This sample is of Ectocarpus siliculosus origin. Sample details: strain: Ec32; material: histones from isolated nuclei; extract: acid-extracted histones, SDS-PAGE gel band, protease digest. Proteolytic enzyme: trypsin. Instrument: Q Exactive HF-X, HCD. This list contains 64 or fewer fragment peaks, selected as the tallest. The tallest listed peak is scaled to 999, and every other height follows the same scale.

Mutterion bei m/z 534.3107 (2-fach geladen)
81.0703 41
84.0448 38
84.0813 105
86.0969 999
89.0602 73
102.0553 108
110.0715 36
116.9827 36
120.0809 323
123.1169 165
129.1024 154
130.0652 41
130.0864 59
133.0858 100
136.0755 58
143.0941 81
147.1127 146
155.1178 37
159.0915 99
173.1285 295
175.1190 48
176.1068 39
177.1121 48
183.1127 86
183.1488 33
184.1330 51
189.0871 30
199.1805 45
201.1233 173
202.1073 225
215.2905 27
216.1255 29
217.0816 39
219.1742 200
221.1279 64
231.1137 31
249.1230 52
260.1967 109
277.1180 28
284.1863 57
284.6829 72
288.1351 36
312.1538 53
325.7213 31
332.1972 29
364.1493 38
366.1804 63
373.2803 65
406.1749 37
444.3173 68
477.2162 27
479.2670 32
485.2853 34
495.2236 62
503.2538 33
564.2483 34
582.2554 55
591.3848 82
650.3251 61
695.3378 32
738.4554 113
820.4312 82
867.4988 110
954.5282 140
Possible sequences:
- LSEFFAILK	99%
PTMs: none; Elemental formula: C53H82N10O13; Calculated monoisotopic mass: 1066.6063 Da; Precursor mass error: +0.5 ppm; Stretches of unproven order: none
Peak identities: E-H2O immonium (84.0448), K-NH3 immonium (84.0813), L/I immonium (86.0969), E immonium (102.0553), F immonium (120.0809), y1-H2O (129.1024), y1-NH3 (130.0864), y1 (147.1127), a2 (173.1285), b2-H2O (183.1127), internal SE-CO (189.0871), b2 (201.1233), internal SE (217.0816), internal EF-CO (249.1230), y2 (260.1967), internal EF (277.1180), b3-H2O (312.1538), internal FAI (332.1972), internal SEF (364.1493), internal FFA (366.1804), y3 (373.2803), y4 (444.3173), internal FFAI (479.2670), internal EFFA (495.2236), y5 (591.3848), b6 (695.3378), y6 (738.4554), y7 (867.4988), y8 (954.5282)